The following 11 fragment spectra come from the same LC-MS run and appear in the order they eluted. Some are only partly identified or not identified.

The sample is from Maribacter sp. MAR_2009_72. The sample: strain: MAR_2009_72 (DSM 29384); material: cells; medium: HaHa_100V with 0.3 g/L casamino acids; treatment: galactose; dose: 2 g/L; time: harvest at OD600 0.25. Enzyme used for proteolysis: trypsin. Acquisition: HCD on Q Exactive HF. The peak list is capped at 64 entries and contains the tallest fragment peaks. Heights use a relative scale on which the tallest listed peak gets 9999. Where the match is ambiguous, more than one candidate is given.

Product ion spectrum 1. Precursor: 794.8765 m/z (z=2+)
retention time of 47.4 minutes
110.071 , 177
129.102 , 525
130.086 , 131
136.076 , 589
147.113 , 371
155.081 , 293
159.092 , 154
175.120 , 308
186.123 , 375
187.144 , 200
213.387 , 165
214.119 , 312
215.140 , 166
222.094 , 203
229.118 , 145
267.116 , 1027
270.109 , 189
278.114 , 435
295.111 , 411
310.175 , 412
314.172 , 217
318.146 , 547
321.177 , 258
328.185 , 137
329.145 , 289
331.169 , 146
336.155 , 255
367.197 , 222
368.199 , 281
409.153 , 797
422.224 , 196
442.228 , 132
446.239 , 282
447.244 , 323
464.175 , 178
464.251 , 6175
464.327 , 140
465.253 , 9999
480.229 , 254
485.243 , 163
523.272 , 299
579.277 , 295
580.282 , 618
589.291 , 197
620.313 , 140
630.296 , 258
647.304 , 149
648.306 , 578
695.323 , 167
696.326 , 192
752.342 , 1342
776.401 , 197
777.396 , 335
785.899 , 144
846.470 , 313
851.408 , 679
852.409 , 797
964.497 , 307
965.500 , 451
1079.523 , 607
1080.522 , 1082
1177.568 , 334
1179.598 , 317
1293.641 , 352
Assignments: 147.113 -> y1; 321.177 -> y3; 422.224 -> y4; 523.272 -> y5; 695.323 -> y7; 752.342 -> y8; 851.408 -> y9; 964.497 -> y10; 1079.523 -> y11; 295.111 -> b2; 409.153 -> b3; 129.102 -> y1-H2O; 130.086 -> y1-NH3; 267.116 -> a2; 136.076 -> immonium Y; 696.326 -> y7 M+1; 852.409 -> y9 M+1; 965.500 -> y10 M+1; 1080.522 -> y11 M+1
Top candidate: MYNVDLVGGDTTSSK with an M+2 precursor
Match probability: 99%

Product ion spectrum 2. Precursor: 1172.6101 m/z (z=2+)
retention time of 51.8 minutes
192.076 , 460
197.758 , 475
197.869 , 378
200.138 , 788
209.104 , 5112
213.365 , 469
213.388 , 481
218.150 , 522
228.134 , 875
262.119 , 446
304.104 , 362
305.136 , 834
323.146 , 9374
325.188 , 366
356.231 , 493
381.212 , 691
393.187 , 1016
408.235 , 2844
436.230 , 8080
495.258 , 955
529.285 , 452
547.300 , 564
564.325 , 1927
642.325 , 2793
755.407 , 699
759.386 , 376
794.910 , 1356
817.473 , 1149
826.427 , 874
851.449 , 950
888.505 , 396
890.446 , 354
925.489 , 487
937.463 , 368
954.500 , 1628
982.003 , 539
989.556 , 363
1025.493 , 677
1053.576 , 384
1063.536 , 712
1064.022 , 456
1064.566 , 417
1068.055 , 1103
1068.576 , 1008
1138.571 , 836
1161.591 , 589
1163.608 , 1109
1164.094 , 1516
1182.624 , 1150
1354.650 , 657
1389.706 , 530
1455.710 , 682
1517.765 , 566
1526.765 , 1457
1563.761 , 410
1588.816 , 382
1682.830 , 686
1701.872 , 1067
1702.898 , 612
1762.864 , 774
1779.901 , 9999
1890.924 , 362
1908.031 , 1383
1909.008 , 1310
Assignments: 218.150 -> y2; 381.212 -> y3; 495.258 -> y4; 642.325 -> y5; 755.407 -> y6; 954.500 -> y8; 1053.576 -> y9; 1182.624 -> y10; 1354.650 -> y12; 1455.710 -> y13; 1526.765 -> y14; 1682.830 -> y16; 1779.901 -> y17; 890.446 -> y17++; 1068.055 -> y20++; 209.104 -> b2; 323.146 -> b3; 436.230 -> b4; 564.325 -> b5; 817.473 -> b8; 888.505 -> b9; 989.556 -> b10; 1161.591 -> b12; 1389.706 -> b14; 1517.765 -> b15; 759.386 -> b15++; 1588.816 -> b16; 794.910 -> b16++; 1701.872 -> b17; 851.449 -> b17++; 982.003 -> b19++; 1063.536 -> b20++; 200.138 -> y2-H2O; 937.463 -> y8-NH3; 1762.864 -> y17-NH3; 1890.924 -> y18-NH3; 305.136 -> b3-H2O; 547.300 -> b5-NH3; 408.235 -> a4; 1163.608 -> parent-NH3++; 228.134 -> NI internal; 262.119 -> FN internal; 325.188 -> PGVA internal; 356.231 -> NIK internal
Top candidate: AHNIKPGVATGDEVQAIFNYAK with an M+1 precursor
Match probability: 99%

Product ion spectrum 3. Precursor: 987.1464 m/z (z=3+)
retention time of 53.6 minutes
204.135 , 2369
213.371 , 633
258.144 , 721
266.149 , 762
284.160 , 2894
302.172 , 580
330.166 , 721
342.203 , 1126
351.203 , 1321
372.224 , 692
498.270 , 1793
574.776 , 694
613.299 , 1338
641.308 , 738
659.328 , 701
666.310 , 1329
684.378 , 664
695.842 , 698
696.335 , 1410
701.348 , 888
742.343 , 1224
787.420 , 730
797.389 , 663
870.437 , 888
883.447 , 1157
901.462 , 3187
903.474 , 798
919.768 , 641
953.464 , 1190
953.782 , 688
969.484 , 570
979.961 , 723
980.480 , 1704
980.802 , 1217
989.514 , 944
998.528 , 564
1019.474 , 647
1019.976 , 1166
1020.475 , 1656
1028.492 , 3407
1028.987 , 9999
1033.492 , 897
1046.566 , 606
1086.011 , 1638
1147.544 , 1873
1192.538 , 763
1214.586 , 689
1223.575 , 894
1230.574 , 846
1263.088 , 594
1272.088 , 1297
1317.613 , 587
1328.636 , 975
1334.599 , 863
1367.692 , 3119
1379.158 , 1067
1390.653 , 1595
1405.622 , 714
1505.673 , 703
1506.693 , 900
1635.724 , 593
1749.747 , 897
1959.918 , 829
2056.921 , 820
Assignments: 204.135 -> y2; 351.203 -> y3; 498.270 -> y4; 613.299 -> y5; 742.343 -> y6; 870.437 -> y7; 1033.492 -> y8; 1147.544 -> y9; 1390.653 -> y12; 695.842 -> y12++; 1505.673 -> y13; 1749.747 -> y15; 1959.918 -> y17; 2056.921 -> y18; 1028.987 -> y18++; 1086.011 -> y19++; 1214.586 -> y21++; 1272.088 -> y22++; 1328.636 -> y23++; 1379.158 -> y24++; 919.768 -> y24+++; 302.172 -> b3; 659.328 -> b6; 787.420 -> b7; 901.462 -> b8; 998.528 -> b9; 1230.574 -> b22++; 1019.976 -> y18-H2O++; 1020.475 -> y18-NH3++; 1263.088 -> y22-H2O++; 284.160 -> b3-H2O; 641.308 -> b6-H2O; 883.447 -> b8-H2O; 980.480 -> parent-H2O+++; 980.802 -> parent-NH3+++; 258.144 -> EK internal; 330.166 -> TLD internal
Top candidate: VTTLDEKNPPLN[Deamidated]EDGSVNYKEDFFGK with an M+2 precursor
Match probability: 85%

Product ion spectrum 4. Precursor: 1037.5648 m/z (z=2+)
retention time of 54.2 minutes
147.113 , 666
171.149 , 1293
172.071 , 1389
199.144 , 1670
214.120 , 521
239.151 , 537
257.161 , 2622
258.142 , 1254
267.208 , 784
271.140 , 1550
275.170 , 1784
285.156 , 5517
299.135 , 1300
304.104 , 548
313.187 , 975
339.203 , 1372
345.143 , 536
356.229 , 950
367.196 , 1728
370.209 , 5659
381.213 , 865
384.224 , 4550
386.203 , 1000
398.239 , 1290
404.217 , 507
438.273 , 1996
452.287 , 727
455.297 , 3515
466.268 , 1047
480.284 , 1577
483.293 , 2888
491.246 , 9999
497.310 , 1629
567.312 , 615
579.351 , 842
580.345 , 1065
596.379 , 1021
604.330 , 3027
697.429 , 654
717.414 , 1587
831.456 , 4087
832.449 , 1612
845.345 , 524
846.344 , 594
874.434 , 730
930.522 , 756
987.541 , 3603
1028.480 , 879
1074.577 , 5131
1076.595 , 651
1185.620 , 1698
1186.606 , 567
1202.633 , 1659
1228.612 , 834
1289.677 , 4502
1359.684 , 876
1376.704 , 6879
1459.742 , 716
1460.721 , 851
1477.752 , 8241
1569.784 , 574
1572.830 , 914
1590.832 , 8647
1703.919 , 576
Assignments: 147.113 -> y1; 275.170 -> y2; 404.217 -> y3; 491.246 -> y4; 604.330 -> y5; 717.414 -> y6; 831.456 -> y7; 930.522 -> y8; 987.541 -> y9; 1074.577 -> y10; 1202.633 -> y11; 1289.677 -> y12; 1376.704 -> y13; 1477.752 -> y14; 1590.832 -> y15; 1703.919 -> y16; 199.144 -> b2; 313.187 -> b3; 370.209 -> b4; 483.293 -> b5; 596.379 -> b6; 697.429 -> b7; 257.161 -> y2-H2O; 258.142 -> y2-NH3; 386.203 -> y3-H2O; 1185.620 -> y11-NH3; 1359.684 -> y13-NH3; 1459.742 -> y14-H2O; 1460.721 -> y14-NH3; 1572.830 -> y15-H2O; 466.268 -> b5-NH3; 579.351 -> b6-NH3; 171.149 -> a2; 455.297 -> a5; 172.071 -> NG internal; 214.120 -> VN internal; 271.140 -> VNG internal; 285.156 -> NGI internal; 345.143 -> SEQ internal; 384.224 -> VNGI internal; 398.239 -> NGIL internal
Top candidate: VVNGILTSSQSGVNLISEQK with an M+1 precursor
Match probability: 99%

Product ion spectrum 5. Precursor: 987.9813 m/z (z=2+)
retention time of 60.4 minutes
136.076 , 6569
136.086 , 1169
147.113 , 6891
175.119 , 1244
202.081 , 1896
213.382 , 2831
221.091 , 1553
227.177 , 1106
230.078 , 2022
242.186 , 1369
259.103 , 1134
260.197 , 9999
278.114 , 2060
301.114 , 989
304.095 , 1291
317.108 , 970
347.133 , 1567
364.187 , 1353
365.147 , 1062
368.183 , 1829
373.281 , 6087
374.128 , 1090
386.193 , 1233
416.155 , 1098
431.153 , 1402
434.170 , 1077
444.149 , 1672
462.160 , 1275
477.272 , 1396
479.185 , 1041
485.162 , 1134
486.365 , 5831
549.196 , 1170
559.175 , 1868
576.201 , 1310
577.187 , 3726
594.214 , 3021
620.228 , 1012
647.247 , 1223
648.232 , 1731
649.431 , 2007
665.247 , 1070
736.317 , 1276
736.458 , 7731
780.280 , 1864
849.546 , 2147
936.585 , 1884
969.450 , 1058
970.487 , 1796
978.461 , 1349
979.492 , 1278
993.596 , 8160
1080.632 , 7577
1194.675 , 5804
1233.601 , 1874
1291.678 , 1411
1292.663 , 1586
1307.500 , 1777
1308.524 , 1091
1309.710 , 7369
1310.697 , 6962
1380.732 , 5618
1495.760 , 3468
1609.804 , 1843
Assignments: 147.113 -> y1; 260.197 -> y2; 373.281 -> y3; 486.365 -> y4; 649.431 -> y5; 736.458 -> y6; 849.546 -> y7; 936.585 -> y8; 993.596 -> y9; 1080.632 -> y10; 1194.675 -> y11; 1309.710 -> y12; 1380.732 -> y13; 1495.760 -> y14; 1609.804 -> y15; 221.091 -> b2; 278.114 -> b3; 365.147 -> b4; 479.185 -> b5; 594.214 -> b6; 665.247 -> b7; 780.280 -> b8; 242.186 -> y2-H2O; 1291.678 -> y12-H2O; 1292.663 -> y12-NH3; 347.133 -> b4-H2O; 462.160 -> b5-NH3; 576.201 -> b6-H2O; 577.187 -> b6-NH3; 647.247 -> b7-H2O; 648.232 -> b7-NH3; 1307.500 -> b14-H2O; 978.461 -> parent-H2O++; 202.081 -> SN internal; 227.177 -> LI internal; 230.078 -> ND internal; 259.103 -> GSN internal; 301.114 -> NDA internal; 317.108 -> SND internal; 364.187 -> ISY internal; 374.128 -> GSND internal; 477.272 -> ISYL internal; 136.076 -> immonium Y
Top candidate: YGGSNDADNSGSISYLIIK with an M+1 precursor
Match probability: 99%

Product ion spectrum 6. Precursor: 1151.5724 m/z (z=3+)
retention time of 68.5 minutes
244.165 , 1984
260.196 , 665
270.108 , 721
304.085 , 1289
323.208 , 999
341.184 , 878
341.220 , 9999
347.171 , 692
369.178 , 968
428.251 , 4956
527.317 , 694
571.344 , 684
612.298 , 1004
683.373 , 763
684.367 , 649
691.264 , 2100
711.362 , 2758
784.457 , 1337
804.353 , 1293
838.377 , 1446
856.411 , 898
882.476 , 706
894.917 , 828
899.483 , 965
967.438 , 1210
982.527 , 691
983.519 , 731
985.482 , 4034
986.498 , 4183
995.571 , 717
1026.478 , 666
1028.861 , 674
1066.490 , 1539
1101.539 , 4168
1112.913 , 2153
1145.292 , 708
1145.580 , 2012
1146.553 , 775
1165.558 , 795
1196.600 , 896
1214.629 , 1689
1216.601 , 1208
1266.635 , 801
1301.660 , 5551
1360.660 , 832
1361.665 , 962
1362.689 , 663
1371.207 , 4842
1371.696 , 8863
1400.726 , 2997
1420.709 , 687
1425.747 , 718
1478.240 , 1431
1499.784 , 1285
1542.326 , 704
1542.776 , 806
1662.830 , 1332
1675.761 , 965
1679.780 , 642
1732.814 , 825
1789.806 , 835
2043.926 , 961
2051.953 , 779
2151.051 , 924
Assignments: 244.165 -> y2; 341.220 -> y3; 428.251 -> y4; 527.317 -> y5; 784.457 -> y8; 899.483 -> y9; 1101.539 -> y11; 1214.629 -> y12; 1301.660 -> y13; 1400.726 -> y14; 1499.784 -> y15; 985.482 -> b8; 1675.761 -> b16; 838.377 -> b16++; 894.917 -> b17++; 323.208 -> y3-H2O; 967.438 -> b18-H2O++
Top candidate: KLYFTSNMPGGYGGSDIYVVSLDSDGTVVSPPK with an M+2 precursor
Match probability: 99%

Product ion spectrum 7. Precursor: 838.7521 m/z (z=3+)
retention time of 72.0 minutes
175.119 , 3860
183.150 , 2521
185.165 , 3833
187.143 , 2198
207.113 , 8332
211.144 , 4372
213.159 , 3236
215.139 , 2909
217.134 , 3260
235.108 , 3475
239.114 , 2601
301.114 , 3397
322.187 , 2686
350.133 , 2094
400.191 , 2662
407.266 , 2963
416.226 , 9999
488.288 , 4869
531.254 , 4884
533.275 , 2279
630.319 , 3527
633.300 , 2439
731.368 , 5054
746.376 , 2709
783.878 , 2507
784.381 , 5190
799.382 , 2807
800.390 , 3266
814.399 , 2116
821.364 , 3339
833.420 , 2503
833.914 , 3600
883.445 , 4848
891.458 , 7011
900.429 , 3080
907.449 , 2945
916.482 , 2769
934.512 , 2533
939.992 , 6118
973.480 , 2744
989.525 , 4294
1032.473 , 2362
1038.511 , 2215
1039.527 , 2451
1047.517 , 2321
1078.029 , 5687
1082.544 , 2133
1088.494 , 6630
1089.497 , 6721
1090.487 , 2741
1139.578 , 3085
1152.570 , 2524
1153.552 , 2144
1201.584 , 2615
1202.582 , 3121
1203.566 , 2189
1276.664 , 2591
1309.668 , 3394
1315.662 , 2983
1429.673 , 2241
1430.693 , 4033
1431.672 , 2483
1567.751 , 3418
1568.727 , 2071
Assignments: 175.119 -> y1; 533.275 -> y4; 799.382 -> y6; 400.191 -> y6++; 900.429 -> y7; 1088.494 -> y9; 1201.584 -> y10; 1429.673 -> y12; 783.878 -> y13++; 833.420 -> y14++; 1139.578 -> y20++; 235.108 -> b2; 350.133 -> b3; 207.113 -> a2; 784.381 -> y13++ M+1; 800.390 -> y6 M+1; 833.914 -> y14++ M+1; 1089.497 -> y9 M+1; 1202.582 -> y10 M+1
Top candidate: YADGQ[Deamidated]VLVVHDLLGMTHEFNPR with an M+2 precursor
Match probability: 50%
Other contenders: YADGQVLVVHDLLGMTHEFNPR with an M+3 precursor (40%)
The 1 Da shift has two readings: isotope or deamidation.

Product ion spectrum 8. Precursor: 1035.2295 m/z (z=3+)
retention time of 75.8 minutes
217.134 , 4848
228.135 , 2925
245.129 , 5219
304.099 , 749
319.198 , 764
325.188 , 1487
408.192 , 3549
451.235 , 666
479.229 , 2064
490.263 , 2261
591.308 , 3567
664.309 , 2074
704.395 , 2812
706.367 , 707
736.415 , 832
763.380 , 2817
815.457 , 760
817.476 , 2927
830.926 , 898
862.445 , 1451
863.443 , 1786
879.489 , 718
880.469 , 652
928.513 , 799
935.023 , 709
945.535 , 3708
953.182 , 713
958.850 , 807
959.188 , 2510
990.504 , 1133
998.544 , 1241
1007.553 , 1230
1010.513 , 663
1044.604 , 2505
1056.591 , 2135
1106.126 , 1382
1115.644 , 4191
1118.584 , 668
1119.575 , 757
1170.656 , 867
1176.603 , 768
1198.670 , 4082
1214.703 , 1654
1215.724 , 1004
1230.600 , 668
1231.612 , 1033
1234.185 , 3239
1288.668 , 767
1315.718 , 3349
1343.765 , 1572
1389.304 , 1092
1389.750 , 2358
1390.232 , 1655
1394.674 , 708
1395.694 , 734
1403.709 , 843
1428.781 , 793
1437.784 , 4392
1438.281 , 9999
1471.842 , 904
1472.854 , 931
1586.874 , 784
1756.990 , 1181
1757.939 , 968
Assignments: 319.198 -> y3; 490.263 -> y5; 591.308 -> y6; 704.395 -> y7; 817.476 -> y8; 945.535 -> y9; 1044.604 -> y10; 1115.644 -> y11; 1214.703 -> y12; 1343.765 -> y13; 1471.842 -> y14; 736.415 -> y14++; 1586.874 -> y15; 1756.990 -> y17; 1056.591 -> y20++; 1106.126 -> y21++; 1198.670 -> y23++; 1234.185 -> y24++; 1315.718 -> y25++; 1437.784 -> y27++; 958.850 -> y27+++; 228.135 -> b2; 325.188 -> b3; 706.367 -> b6; 763.380 -> b7; 990.504 -> b9; 928.513 -> y9-NH3; 998.544 -> y19-NH3++; 1428.781 -> y27-H2O++; 217.134 -> PF-CO internal; 245.129 -> PF internal; 408.192 -> PFY internal; 479.229 -> PFYA internal; 664.309 -> PFYAGQ internal; 959.188 -> y27+++ M+1; 1438.281 -> y27++ M+1; 1472.854 -> y14 M+1
Top candidate: NLPFYAGQVVQQGLDKEVAVQLLTGNTAK with an M+2 precursor
Match probability: 99%

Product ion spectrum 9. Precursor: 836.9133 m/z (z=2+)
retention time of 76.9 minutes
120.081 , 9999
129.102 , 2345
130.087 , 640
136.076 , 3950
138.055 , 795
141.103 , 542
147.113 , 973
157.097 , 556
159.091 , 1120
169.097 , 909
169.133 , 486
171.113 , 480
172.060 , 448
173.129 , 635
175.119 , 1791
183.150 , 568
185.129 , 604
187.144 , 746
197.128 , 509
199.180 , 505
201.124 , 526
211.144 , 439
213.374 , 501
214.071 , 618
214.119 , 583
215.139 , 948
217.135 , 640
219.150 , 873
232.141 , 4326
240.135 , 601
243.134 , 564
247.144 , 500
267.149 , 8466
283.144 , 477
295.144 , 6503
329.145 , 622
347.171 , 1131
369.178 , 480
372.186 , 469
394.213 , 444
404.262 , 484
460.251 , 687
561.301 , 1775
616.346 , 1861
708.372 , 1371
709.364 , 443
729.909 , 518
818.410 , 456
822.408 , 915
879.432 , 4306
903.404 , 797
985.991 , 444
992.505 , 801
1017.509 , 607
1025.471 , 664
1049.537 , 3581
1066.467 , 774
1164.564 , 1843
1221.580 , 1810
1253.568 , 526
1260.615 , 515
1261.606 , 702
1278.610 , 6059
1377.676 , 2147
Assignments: 175.119 -> y1; 232.141 -> y2; 347.171 -> y3; 460.251 -> y4; 561.301 -> y5; 708.372 -> y6; 822.408 -> y7; 879.432 -> y8; 1049.537 -> y10; 1164.564 -> y11; 1221.580 -> y12; 1278.610 -> y13; 1377.676 -> y14; 295.144 -> b2; 394.213 -> b3; 267.149 -> a2; 129.102 -> VG-CO internal; 157.097 -> VG internal; 171.113 -> GL internal; 187.144 -> TL-CO internal; 197.128 -> TL-H2O internal; 214.119 -> VGG internal; 215.139 -> TL internal; 219.150 -> FV-CO internal; 247.144 -> FV internal; 329.145 -> VGGD internal; 120.081 -> immonium F
Top candidate: FFVGGDGLGNFTLDGR with an M+1 precursor
Match probability: 99%

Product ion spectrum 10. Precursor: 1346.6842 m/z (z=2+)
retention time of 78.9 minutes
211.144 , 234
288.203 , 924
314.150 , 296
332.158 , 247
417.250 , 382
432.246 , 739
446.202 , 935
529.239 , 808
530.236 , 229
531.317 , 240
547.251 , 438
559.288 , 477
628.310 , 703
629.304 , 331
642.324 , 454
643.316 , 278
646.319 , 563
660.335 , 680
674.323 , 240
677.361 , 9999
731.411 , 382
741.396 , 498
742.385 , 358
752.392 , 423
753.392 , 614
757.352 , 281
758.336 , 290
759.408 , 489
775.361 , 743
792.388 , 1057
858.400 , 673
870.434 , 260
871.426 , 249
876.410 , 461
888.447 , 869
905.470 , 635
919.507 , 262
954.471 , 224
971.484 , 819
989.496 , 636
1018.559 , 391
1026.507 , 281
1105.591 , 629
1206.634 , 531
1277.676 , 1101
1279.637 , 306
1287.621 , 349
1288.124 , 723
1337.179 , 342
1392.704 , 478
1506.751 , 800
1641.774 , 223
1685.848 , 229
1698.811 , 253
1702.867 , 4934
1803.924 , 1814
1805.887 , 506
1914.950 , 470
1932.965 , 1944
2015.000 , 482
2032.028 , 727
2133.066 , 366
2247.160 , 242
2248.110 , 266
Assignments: 288.203 -> y2; 417.250 -> y3; 677.361 -> y5; 792.388 -> y6; 905.470 -> y7; 1018.559 -> y8; 1105.591 -> y9; 1206.634 -> y10; 1277.676 -> y11; 1392.704 -> y12; 1506.751 -> y13; 1702.867 -> y15; 1803.924 -> y16; 1932.965 -> y17; 2032.028 -> y18; 2133.066 -> y19; 211.144 -> b2; 559.288 -> b5; 660.335 -> b6; 759.408 -> b7; 888.447 -> b8; 989.496 -> b9; 2015.000 -> b19; 775.361 -> y6-NH3; 1685.848 -> y15-NH3; 1914.950 -> y17-H2O; 642.324 -> b6-H2O; 741.396 -> b7-H2O; 742.385 -> b7-NH3; 870.434 -> b8-H2O; 871.426 -> b8-NH3; 971.484 -> b9-H2O; 731.411 -> a7; 1337.179 -> parent-H2O++; 314.150 -> PSF-H2O internal; 332.158 -> PSF internal; 446.202 -> PSFN internal; 547.251 -> PSFNT internal; 646.319 -> PSFNTV internal
Top candidate: IPSFNTVQ[Deamidated]TPVNDATSLLDPYEIR with an M+1 precursor
Match probability: 90%

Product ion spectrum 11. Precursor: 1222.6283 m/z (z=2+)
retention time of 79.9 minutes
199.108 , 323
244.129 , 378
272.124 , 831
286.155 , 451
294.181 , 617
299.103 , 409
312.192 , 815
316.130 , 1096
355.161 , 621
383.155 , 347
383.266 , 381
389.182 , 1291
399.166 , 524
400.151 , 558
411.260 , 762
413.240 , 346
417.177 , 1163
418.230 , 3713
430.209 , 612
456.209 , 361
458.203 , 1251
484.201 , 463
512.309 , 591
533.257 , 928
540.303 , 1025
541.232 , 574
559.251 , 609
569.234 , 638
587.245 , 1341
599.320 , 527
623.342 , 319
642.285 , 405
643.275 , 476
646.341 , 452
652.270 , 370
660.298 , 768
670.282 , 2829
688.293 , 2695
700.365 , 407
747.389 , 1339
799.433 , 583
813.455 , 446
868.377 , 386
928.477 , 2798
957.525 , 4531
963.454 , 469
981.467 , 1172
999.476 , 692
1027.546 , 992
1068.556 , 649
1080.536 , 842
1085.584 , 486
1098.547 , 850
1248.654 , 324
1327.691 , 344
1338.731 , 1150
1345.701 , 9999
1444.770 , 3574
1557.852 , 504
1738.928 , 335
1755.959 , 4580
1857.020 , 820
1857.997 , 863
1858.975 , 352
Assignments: 418.230 -> y4; 533.257 -> y5; 646.341 -> y6; 747.389 -> y7; 957.525 -> y9; 1085.584 -> y10; 1248.654 -> y11; 1345.701 -> y12; 1444.770 -> y13; 1557.852 -> y14; 1755.959 -> y16; 272.124 -> b3; 458.203 -> b4; 587.245 -> b5; 688.293 -> b6; 999.476 -> b9; 1098.547 -> b10; 1068.556 -> y10-NH3; 1327.691 -> y12-H2O; 1738.928 -> y16-NH3; 569.234 -> b5-H2O; 670.282 -> b6-H2O; 868.377 -> b8-H2O; 981.467 -> b9-H2O; 1080.536 -> b10-H2O; 244.129 -> a3; 430.209 -> a4; 559.251 -> a5; 660.298 -> a6; 199.108 -> TP internal; 286.155 -> VW internal; 294.181 -> PTI-H2O internal; 312.192 -> PTI internal; 316.130 -> WE internal; 389.182 -> PYQ internal; 399.166 -> WET-H2O internal; 411.260 -> PTIV internal; 413.240 -> TPTI internal; 417.177 -> WET internal; 540.303 -> PITLD internal; 599.320 -> PYQPI internal; 700.365 -> PYQPIT internal
Top candidate: N[Deamidated]GVWETPTIVPYQPITLDPSSK with an M+1 precursor
Match probability: 90%